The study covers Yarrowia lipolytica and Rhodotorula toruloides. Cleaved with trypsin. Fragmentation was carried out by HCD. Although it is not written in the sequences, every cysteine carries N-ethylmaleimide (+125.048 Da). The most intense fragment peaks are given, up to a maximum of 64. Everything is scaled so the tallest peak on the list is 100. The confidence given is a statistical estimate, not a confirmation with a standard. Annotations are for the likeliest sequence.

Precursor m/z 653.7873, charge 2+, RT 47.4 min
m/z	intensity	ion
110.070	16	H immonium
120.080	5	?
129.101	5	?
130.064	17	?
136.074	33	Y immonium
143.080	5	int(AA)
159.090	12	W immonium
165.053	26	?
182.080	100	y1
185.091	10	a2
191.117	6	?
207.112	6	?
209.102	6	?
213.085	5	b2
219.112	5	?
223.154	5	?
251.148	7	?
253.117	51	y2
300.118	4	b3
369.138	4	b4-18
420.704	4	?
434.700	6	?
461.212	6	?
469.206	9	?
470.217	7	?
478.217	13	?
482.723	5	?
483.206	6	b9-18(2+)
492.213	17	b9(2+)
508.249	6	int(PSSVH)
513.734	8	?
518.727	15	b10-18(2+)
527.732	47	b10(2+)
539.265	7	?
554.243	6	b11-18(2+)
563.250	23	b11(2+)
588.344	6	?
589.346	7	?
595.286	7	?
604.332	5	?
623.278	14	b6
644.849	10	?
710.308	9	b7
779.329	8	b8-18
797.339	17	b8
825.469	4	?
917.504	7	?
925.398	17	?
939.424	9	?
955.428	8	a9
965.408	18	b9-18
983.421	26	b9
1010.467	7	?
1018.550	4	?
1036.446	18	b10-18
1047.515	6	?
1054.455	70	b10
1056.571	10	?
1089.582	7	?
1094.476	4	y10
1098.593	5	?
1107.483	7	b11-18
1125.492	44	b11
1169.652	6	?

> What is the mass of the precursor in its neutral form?
The neutral mass is 1305.560 Da, from (m/z − 1.00728) × 2.

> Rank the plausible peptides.
- DPSSVHSSWAAY (prob. 0.99)

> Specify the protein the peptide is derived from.
2-oxoglutarate dehydrogenase, mitochondrial (Rt10032_c10g4322, A0A511KK61, Rhodotorula toruloides), residues 313 to 324; number of other genes with the same peptide: 3.